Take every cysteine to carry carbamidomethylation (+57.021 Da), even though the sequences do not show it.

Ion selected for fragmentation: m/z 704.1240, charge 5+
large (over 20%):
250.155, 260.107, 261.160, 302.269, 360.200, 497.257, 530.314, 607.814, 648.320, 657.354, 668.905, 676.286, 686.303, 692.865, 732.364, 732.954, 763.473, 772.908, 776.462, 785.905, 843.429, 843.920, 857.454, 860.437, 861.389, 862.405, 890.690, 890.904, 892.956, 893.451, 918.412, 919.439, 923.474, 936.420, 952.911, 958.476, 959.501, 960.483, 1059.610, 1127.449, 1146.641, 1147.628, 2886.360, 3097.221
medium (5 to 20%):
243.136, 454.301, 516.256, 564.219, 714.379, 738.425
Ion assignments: y4 (360.200) | y5 (497.257) | y11²⁺ (607.814) | y12²⁺ (657.354) | y13²⁺ (692.865) | y7 (738.425) | y14²⁺ (785.905) | y15²⁺ (843.429) | y16²⁺ (892.956) | y16²⁺ 13C (893.451) | y17²⁺ (958.476)
Best candidate: ATGGDTHLGGEDFDNNMVDWAVAEFEKIHGAGR (high, 90%)
Mods: none | Chemical formula: C151H222N44O52S | Theoretical neutral mass: 3515.5800 Da | Mass error: +1.0 ppm | Bond coverage: 10 of 32 | Protein: Molecular chaperones HSP70/HSC70, HSP70 superfamily (HSP, D7FNT3) | Taxon: Ectocarpus siliculosus | Measured neutral mass: 3515.584 Da | Stretches of unproven order: A1-N16, A23-E26, K27-I28, G30-R33

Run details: The sample was prepared from Ectocarpus siliculosus. Conditions of this sample: strain: Ec32; material: histones from isolated nuclei; extract: acid-extracted histones, SDS-PAGE gel band, protease digest. The proteins were cleaved with trypsin. Fragmentation was carried out by HCD, with Q Exactive HF-X as the instrument.